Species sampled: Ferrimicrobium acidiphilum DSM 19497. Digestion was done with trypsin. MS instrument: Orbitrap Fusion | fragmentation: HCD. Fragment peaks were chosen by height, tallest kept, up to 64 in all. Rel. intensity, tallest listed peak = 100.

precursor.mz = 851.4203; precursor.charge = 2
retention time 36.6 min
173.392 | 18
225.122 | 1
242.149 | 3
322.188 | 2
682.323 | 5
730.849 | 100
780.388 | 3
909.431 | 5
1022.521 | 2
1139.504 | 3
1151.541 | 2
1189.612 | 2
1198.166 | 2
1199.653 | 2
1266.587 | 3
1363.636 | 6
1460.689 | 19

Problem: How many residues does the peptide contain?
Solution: The peptide has 14 residues.

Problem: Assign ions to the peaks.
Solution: 322.188 = y2 | 780.388 = y6 | 909.431 = y7 | 1022.521 = y8 | 1266.587 = y10 | 1363.636 = y11 | 682.323 = y11^2+ | 1460.689 = y12 | 730.849 = y12^2+ | 242.149 = b2 | 225.122 = b2-NH3

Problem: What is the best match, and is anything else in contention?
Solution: LQPPDELETVEEFR (99%)